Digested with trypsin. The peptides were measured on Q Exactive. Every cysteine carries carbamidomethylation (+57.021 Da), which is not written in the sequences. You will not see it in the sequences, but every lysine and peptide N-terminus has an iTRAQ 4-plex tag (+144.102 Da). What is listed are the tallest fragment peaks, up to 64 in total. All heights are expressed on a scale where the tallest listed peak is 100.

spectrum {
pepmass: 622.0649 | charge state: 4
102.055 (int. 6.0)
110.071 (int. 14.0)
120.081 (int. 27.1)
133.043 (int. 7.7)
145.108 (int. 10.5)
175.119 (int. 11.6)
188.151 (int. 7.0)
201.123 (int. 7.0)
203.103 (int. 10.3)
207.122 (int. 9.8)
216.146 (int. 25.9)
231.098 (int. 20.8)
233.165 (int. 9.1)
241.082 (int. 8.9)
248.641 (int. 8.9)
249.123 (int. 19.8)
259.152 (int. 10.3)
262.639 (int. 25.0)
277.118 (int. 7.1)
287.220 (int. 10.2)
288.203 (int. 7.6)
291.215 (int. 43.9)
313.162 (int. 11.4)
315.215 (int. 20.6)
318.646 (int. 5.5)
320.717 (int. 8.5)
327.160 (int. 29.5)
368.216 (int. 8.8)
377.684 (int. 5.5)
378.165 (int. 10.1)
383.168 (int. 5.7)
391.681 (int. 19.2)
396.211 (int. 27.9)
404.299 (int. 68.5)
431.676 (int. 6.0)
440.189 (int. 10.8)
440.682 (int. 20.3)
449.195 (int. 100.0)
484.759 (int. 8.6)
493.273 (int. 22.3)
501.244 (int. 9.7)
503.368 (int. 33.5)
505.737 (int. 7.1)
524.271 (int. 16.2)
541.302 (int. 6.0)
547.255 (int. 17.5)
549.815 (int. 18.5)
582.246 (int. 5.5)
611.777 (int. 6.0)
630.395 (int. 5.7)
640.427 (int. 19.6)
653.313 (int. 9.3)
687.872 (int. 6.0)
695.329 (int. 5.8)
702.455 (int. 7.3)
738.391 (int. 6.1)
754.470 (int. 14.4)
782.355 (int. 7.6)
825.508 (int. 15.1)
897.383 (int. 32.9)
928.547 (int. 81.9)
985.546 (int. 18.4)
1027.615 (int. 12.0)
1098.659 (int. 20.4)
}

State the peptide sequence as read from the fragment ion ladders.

A neutral mass of 2484.230 Da follows from the precursor at m/z 622.0649 with charge 4+.

y series, C-terminal residue first, counted from water plus a proton (19.018):
y1 291.215: +272.197 = K(+144.10)
y2 404.299: +113.084 = L/I
y3 503.368: +99.069 = V
y4 640.427: +137.059 = H
y5 754.470: +114.043 = N
y6 825.508: +71.038 = A
y7 985.546: +160.038 = C(+57.02)
What is left from the last y ion to MH+: 1499.69 = an unresolved gap

b series, read from the N-terminus, starting from a proton (1.007):
b1 259.152: +258.145 = N with the terminal +144.10
b2 396.211: +137.059 = H
b3 524.271: +128.060 = Q
b4 653.313: +129.042 = E
b5 782.355: +129.042 = E
b6 897.383: +115.028 = D

Between the cleavages of b 897.383 and y 985.546, by the precursor mass: 603.32 = an unresolved gap

Putting the steps together: NHQEED[603.32]CANHVLK. This is not a full sequence. Read L as L or I.

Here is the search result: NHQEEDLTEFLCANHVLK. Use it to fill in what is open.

The gap of 603.32 is LTEFL, calculated 603.327.
Its calculated mass is 2484.231 Da, and the precursor gives 2484.230.

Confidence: 0.99
Fragment matches: y1 at 291.22, y2 at 404.30, y3 at 503.37, y4 at 640.43, y4++ at 320.72, y5 at 754.47, y6 at 825.51, y7 at 985.55, y7++ at 493.27, y8++ at 549.82, y10++ at 687.87, y11++ at 738.39, b1 at 259.15, b2 at 396.21, b3 at 524.27, b3++ at 262.64, b4 at 653.31, b4++ at 327.16, b5 at 782.36, b5++ at 391.68, b6 at 897.38, b6++ at 449.20, b7++ at 505.74, y7-NH3++ at 484.76, y8-NH3++ at 541.30, b4-NH3++ at 318.65, b5-NH3++ at 383.17, b6-H2O++ at 440.19, b6-NH3++ at 440.68, b8-H2O++ at 547.26, b9-H2O++ at 611.78, a2 at 368.22, TE-CO internal at 203.10, TE internal at 231.10, EF-CO internal at 249.12, EF internal at 277.12, TEF internal at 378.17, imm(E) at 102.06, imm(H) at 110.07, imm(F) at 120.08, imm(C(cam)) at 133.04, intact tag at 145.11